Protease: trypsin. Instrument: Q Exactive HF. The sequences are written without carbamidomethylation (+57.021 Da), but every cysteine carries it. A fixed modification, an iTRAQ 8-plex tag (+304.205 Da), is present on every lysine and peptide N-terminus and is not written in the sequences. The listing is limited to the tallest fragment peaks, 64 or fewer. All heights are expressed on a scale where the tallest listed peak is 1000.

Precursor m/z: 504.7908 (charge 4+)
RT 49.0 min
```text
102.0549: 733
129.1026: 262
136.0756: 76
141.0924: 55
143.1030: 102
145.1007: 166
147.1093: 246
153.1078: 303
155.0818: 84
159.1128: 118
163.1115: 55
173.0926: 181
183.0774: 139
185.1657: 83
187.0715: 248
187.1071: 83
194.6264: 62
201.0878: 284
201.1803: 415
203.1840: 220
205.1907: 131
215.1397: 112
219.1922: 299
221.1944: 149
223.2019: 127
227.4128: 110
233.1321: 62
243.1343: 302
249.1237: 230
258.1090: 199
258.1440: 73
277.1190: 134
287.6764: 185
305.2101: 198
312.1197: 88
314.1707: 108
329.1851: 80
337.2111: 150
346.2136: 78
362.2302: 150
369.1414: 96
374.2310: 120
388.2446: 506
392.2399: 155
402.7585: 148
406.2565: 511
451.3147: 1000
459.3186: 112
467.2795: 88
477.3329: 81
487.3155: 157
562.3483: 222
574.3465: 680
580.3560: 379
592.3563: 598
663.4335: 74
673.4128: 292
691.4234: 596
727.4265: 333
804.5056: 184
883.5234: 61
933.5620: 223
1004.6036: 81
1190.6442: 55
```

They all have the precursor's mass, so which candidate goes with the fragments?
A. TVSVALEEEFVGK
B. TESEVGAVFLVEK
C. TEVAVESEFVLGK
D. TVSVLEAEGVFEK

D. Count of matched b and y ions: 6 for A, 3 for B, 2 for C and 9 for D.

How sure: 99%
Peak assignments: y1 451.3147, imm(E) 102.0549, b3-H2O 574.3465, b3 592.3563, b4 691.4234, b1 406.2565, y2 580.3560, y3 727.4265, LE internal 243.1343, b4-H2O 673.4128, EG internal 187.0715, y2-H2O 562.3483, AEG internal 258.1090, tag ion 305.2101, b5 804.5056, b2-H2O 487.3155, VS-CO internal 159.1128, LEA internal 314.1707, VS internal 187.1071, a2 477.3329, a4 663.4335, y5 883.5234, b9 1190.6442